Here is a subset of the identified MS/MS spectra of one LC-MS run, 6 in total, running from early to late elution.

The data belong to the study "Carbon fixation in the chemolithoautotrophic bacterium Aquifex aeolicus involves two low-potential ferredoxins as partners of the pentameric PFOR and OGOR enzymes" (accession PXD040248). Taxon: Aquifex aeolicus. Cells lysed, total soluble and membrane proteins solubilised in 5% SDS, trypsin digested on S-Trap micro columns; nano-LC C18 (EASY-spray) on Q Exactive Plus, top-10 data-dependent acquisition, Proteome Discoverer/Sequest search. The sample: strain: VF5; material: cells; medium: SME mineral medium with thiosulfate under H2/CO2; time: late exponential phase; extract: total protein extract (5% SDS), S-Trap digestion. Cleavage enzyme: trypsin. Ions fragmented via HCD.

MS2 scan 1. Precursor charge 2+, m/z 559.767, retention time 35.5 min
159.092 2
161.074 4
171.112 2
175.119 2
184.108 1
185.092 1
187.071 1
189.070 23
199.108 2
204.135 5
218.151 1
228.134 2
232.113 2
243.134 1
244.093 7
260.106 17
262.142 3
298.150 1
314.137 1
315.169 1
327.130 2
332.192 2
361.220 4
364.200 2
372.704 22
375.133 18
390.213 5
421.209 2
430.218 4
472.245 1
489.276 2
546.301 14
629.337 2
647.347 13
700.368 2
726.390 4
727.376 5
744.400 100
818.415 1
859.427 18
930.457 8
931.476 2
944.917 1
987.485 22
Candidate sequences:
- MGADPTGQVSR (almost certain)
Neutral mass: 1117.519 Da
Peak labels:
- 161.074: a2
- 171.112: internal PT-CO
- 175.119: y1
- 187.071: internal AD
- 189.070: b2
- 199.108: internal PT
- 228.134: internal QV
- 232.113: a3
- 244.093: internal GAD
- 260.106: b3
- 314.137: internal DPT
- 315.169: y6-H2O++
- 361.220: y3
- 372.704: y7++
- 375.133: b4
- 421.209: y8-H2O++
- 430.218: y8++
- 489.276: y4
- 546.301: y5
- 629.337: y6-H2O
- 647.347: y6
- 726.390: y7-H2O
- 727.376: y7-NH3
- 744.400: y7
- 859.427: y8
- 930.457: y9
- 987.485: y10

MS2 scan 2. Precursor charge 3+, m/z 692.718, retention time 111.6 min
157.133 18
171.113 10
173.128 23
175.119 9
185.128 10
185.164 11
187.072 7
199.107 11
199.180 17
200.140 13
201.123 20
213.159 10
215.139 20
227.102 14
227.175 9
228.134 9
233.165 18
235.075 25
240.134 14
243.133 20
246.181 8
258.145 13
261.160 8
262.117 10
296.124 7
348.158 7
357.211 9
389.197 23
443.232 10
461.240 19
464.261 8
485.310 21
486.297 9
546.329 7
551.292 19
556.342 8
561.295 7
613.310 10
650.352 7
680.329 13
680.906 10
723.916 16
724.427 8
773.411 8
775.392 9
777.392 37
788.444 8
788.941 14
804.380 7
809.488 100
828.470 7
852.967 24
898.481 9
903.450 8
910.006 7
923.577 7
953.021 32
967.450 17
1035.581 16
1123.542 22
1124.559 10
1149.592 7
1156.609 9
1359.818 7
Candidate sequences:
- GISIEESPVKPEHLAELVK with an M+1 precursor (almost certain)
Neutral mass: 2075.132 Da (M+1 peak)
Peak labels:
- 171.113: b2
- 240.134: b3-H2O
- 246.181: y2
- 258.145: b3
- 723.916: y13++
- 788.444: y14++
- 788.941: y14++ M+1
- 809.488: y7
- 852.967: y15++
- 953.021: y17++
- 1035.581: y9
- 1359.818: y12

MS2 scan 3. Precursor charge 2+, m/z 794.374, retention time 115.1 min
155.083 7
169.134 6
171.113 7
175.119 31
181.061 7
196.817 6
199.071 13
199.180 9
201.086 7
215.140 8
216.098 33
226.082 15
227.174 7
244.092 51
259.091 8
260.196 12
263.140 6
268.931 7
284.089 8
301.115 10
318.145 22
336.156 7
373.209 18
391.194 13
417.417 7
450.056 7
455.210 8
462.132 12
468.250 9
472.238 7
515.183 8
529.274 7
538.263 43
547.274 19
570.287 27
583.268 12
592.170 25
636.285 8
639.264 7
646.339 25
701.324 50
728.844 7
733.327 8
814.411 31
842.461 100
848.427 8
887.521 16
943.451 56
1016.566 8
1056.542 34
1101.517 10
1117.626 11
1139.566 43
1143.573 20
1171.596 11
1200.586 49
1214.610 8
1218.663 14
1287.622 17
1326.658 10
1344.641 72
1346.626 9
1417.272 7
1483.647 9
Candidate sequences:
- NEGSGSLELYFTDR (highly likely)
Neutral mass: 1586.733 Da
Peak labels:
- 175.119: y1
- 216.098: a2
- 226.082: b2-H2O
- 244.092: b2
- 284.089: b3-NH3
- 301.115: b3
- 391.194: y3
- 472.238: y7++
- 538.263: y4
- 701.324: y5
- 728.844: y13-NH3++
- 814.411: y6
- 943.451: y7
- 1056.542: y8
- 1143.573: y9
- 1200.586: y10
- 1287.622: y11
- 1344.641: y12

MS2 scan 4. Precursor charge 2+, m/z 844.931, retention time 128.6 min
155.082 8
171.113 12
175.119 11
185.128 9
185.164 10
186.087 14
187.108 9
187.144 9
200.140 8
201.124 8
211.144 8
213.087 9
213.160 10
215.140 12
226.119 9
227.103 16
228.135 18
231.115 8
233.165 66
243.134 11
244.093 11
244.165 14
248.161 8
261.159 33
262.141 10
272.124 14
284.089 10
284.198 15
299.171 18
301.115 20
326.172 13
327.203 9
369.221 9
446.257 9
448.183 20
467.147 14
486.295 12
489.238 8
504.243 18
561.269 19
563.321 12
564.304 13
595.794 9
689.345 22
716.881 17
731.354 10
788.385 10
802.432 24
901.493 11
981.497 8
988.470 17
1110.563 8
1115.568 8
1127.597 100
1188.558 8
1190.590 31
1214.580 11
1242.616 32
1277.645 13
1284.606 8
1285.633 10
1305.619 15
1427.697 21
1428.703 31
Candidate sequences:
- IFGQDPEVLNELADK with an M+1 precursor (almost certain)
Neutral mass: 1687.847 Da (M+1 peak)
Peak labels:
- 233.165: a2
- 261.159: b2
- 262.141: y2
- 301.115: internal GQD
- 326.172: internal PEV
- 327.203: internal VLN
- 446.257: y4
- 448.183: internal FGQD
- 561.269: b5
- 564.304: y10++
- 689.345: y6
- 802.432: y7
- 901.493: y8
- 981.497: b9-H2O
- 1110.563: y10-NH3
- 1127.597: y10
- 1242.616: b11
- 1427.697: y13
- 1428.703: y13 M+1

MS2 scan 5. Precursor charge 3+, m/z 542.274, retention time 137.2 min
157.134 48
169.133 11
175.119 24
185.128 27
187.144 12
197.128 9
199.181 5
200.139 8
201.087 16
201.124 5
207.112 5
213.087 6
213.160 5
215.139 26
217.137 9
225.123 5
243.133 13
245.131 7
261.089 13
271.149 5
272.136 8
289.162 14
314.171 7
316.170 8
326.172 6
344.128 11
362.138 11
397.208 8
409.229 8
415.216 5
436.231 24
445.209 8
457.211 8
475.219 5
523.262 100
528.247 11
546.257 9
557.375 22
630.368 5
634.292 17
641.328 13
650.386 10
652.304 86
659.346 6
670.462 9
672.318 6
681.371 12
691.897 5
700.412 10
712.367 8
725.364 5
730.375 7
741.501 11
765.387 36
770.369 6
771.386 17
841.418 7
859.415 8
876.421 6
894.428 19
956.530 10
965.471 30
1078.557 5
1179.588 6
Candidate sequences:
- ALMETIAELESFNR with an M+1 precursor (almost certain)
Neutral mass: 1623.800 Da (M+1 peak)
Peak labels:
- 157.134: a2
- 175.119: y1
- 185.128: b2
- 187.144: internal TI-CO
- 197.128: internal TI-H2O
- 201.087: internal AE
- 215.139: internal TI
- 217.137: internal LM-CO
- 225.123: internal EL-H2O
- 243.133: internal EL
- 245.131: internal LM
- 261.089: internal ME
- 271.149: y2-H2O
- 272.136: y2-NH3
- 289.162: y2
- 314.171: internal IAE
- 316.170: b3
- 344.128: internal MET-H2O
- 362.138: internal MET
- 415.216: internal ETIA
- 436.231: y3
- 445.209: b4
- 475.219: internal LMET
- 523.262: y4
- 528.247: b5-H2O
- 546.257: b5
- 634.292: y5-H2O
- 641.328: b6-H2O
- 652.304: y5
- 659.346: b6
- 712.367: b7-H2O
- 730.375: b7
- 765.387: y6
- 841.418: b8-H2O
- 859.415: b8
- 876.421: y7-H2O
- 894.428: y7
- 965.471: y8
- 1078.557: y9
- 1179.588: y10

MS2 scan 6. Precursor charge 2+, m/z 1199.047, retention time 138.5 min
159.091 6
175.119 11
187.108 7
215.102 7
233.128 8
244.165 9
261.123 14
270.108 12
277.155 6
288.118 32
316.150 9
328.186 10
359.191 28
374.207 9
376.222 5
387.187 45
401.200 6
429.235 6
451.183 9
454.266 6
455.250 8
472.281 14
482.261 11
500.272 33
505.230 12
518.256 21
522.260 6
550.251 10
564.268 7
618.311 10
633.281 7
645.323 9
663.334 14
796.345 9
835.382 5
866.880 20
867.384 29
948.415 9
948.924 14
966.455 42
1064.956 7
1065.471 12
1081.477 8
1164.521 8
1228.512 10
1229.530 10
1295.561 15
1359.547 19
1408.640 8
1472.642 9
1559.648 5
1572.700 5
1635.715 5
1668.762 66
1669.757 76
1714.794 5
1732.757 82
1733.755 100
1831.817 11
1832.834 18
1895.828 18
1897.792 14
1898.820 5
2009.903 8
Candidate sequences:
- ATDVLYPYLMM[Oxidation]DGIYDEVDR with an M+2 precursor (highly likely)
Neutral mass: 2396.079 Da (M+2 peak)
Peak labels:
- 175.119: y1
- 187.108: internal DV-CO
- 215.102: internal DV
- 233.128: internal YP-CO
- 261.123: internal YP
- 270.108: b3-H2O
- 277.155: internal LY
- 288.118: b3
- 316.150: internal TDV
- 328.186: internal DVL
- 359.191: a4
- 374.207: internal LYP
- 376.222: internal VLY
- 387.187: b4
- 429.235: internal TDVL
- 482.261: b5-H2O
- 500.272: b5
- 518.256: y4
- 633.281: y5
- 645.323: b6-H2O
- 663.334: b6
- 796.345: y6
- 866.880: y14++
- 867.384: y14++ M+1
- 948.415: y15++
- 948.924: y15++ M+1
- 966.455: y8
- 1081.477: y9
- 1164.521: y10-CH4SO
- 1228.512: y10
- 1295.561: y11-CH4SO
- 1359.547: y11
- 1408.640: y12-CH4SO
- 1472.642: y12
- 1635.715: y13
- 1668.762: y14-CH4SO
- 1669.757: y14-CH4SO M+1
- 1732.757: y14
- 1733.755: y14 M+1
- 1831.817: y15-CH4SO
- 1832.834: y15-CH4SO M+1
- 1895.828: y15